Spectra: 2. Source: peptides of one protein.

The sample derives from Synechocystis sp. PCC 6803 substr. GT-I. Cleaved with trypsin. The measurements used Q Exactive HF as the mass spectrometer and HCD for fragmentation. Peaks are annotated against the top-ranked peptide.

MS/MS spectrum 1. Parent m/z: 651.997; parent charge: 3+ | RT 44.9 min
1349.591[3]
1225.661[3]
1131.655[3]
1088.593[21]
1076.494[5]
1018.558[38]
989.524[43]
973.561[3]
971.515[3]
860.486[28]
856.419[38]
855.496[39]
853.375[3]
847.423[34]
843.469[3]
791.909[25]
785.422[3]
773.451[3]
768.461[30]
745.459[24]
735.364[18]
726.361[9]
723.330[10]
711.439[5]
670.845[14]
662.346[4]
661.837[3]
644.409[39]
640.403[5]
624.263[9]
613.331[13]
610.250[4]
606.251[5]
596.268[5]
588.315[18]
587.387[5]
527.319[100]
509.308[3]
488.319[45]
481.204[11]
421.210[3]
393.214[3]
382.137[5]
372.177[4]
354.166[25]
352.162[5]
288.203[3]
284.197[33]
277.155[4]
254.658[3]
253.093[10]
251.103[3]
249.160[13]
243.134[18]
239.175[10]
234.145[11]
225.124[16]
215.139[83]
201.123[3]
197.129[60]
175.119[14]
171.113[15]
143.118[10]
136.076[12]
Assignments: 175.119 = y1 | 288.203 = y2 | 488.319 = y4 | 587.387 = y5 | 644.409 = y6 | 745.459 = y7 | 860.486 = y8 | 989.524 = y9 | 1088.593 = y10 | 1225.661 = y11 | 613.331 = y11^2+ | 670.845 = y12^2+ | 735.364 = y13^2+ | 791.909 = y14^2+ | 243.134 = b2 | 372.177 = b3 | 971.515 = y9-18 | 661.837 = y12-18^2+ | 726.361 = y13-18^2+ | 847.423 = y15-18^2+ | 225.124 = b2-18 | 354.166 = b3-18 | 1076.494 = b9-18 | 596.268 = b10-18^2+ | 1349.591 = b12-18 | 215.139 = a2 | 201.123 = int SL | 253.093 = int DH | 352.162 = int DHV | 382.137 = int EDH | 481.204 = int EDHV
What it could be:
#1 EIELEDHVEN(+0.98)TGVSLIR - almost certain

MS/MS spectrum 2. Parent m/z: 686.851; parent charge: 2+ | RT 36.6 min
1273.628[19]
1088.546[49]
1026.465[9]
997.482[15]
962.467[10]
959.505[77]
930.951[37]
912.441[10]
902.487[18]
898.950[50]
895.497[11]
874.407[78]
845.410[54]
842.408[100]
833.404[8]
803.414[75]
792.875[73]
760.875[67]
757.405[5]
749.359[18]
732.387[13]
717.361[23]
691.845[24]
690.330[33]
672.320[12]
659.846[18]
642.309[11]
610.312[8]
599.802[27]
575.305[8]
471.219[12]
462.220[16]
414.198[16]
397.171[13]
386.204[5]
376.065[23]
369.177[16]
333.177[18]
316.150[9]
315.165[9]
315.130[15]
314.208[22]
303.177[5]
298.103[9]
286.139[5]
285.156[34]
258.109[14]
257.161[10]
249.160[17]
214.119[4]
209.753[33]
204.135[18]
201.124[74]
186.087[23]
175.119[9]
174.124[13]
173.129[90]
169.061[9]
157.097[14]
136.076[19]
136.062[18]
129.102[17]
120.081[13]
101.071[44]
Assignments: 204.135 = y2 | 333.177 = y3 | 462.220 = y4 | 575.305 = y5 | 690.330 = y6 | 803.414 = y7 | 902.487 = y8 | 959.505 = y9 | 1088.546 = y10 | 1273.628 = y12 | 157.097 = b2 | 285.156 = b3 | 414.198 = b4 | 471.219 = b5 | 315.165 = y3-18 | 316.150 = y3-17 | 672.320 = y6-18 | 599.802 = y11-18^2+ | 397.171 = b4-17 | 129.102 = a2 | 257.161 = a3 | 386.204 = a4 | 286.139 = int EGV | 315.130 = int GQE | 101.071 = imm(Q)
What it could be:
#1 VGQEGVIS(+27.99)LEEGK - highly likely

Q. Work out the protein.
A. Chaperonin GroEL 1 (groEL1, Q05972).

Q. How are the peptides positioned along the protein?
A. EIELEDHVENTGVSLIR (58-74), VGQEGVISLEEGK (168-180).

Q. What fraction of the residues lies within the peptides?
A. Sequence coverage: 30/541 residues, 6%.